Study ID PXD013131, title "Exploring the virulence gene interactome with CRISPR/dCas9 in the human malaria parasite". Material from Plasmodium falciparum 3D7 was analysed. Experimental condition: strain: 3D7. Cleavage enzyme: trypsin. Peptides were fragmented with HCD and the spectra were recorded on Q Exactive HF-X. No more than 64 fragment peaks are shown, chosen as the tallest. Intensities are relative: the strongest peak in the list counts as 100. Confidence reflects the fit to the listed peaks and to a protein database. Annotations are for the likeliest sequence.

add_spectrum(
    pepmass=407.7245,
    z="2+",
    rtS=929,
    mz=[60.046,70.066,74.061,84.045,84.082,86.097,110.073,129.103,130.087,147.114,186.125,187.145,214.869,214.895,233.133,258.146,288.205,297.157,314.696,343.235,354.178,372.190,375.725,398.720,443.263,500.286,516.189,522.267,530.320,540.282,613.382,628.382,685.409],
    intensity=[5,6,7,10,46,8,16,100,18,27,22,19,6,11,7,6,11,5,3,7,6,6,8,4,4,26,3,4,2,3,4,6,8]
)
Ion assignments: {"129.103": "y1-18", "84.082": "immonium K-17", "147.114": "y1", "500.286": "y5", "130.087": "y1-17", "84.045": "immonium Q-17", "685.409": "y7", "70.066": "immonium P", "628.382": "y6", "372.190": "b4", "258.146": "y2-17", "354.178": "b4-18", "60.046": "immonium S", "297.157": "b3-18", "398.720": "prec-18(2+)", "443.263": "y4", "522.267": "b6-18", "314.696": "y6(2+)", "540.282": "b6"}
Rank 1: (ac)-SGKGPAQK
Conf.: 0.99
Next best: nothing close
Mods: acetylation on the N-terminus
Monoisotopic mass: 813.4345 Da
Precursor error: -0.0 ppm
Explained intensity: 69%
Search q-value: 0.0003
Protein match: Histone H2B (PF3D7_0714000, Q8IBV7)
Protein's organism: Plasmodium falciparum
Stretches of unproven order: P5-A6